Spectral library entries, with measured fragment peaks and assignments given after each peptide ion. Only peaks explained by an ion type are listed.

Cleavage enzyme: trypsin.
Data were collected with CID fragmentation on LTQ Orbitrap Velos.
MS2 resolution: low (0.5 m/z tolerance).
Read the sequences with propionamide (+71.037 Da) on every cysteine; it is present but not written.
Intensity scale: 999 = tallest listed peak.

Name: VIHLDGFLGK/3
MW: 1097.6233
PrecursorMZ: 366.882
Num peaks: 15
120.1 30 immonium F
129.2 31 y_1-18
204.2 118 y_2
261.2 38 y_5^2+
309.1 237 b_6-18^2+
317.2 294 y_3
360.9 81 p-18^3+
391.8 50 b_7^2+
443.9 306 y_8^2+
464.4 29 y_4
491.4 151 y_9-18^2+
500.5 999 y_9^2+
521.4 89 y_5
635.4 52 b_6
782.5 72 b_7
ID confidence: 0.99

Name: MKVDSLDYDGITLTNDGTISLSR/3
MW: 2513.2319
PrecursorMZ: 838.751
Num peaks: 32
462.3 560 y_4
575.3 366 y_5
670.1 239 b_12^2+
676.4 177 y_6
717.6 256 b_13-18^2+
724.6 190 y_14^2+
726.5 336 b_13^2+
733.5 744 y_7
734.5 159 y_7 isotope
768.1 264 b_14-18^2+
776.8 292 b_14^2+
825.2 197 b_15-18^2+
848.5 399 y_8
849.6 195 y_8 isotope
863.6 152 y_16^2+
891.6 798 b_16^2+
962.6 960 y_9
963.7 362 y_9 isotope
970.8 317 b_18^2+
1027.2 525 b_19^2+
1046.5 292 y_10-17
1063.6 999 y_10
1064.5 426 y_10 isotope
1067.4 210 b_9
1070.8 156 b_20^2+
1127.4 282 b_21^2+
1170.8 158 b_22^2+
1176.8 215 y_11
1237.6 452 b_11
1238.6 242 b_11 isotope
1260.7 154 y_12-17
1277.6 281 y_12
ID confidence: 0.99

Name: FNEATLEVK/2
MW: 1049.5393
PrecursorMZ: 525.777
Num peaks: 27
228.1 34 y_2-18
245.0 90 b_2-17
246.1 101 y_2
262.1 281 b_2
374.2 49 b_3-17
375.2 86 y_3
391.2 173 b_3
445.2 85 b_4-17
452.4 99 y_8^2+
462.3 84 b_4
488.3 167 y_4
489.4 35 y_4 isotope
517.1 999 p-18^2+
546.3 31 b_5-17
589.4 353 y_5
590.4 91 y_5 isotope
660.4 473 y_6
661.4 128 y_6 isotope
771.4 41 y_7-18
787.5 36 b_7-18
789.5 718 y_7
790.5 265 y_7 isotope
805.4 216 b_7
806.4 54 b_7 isotope
887.5 61 b_8-17
903.5 103 y_8
904.5 102 b_8
ID confidence: 0.99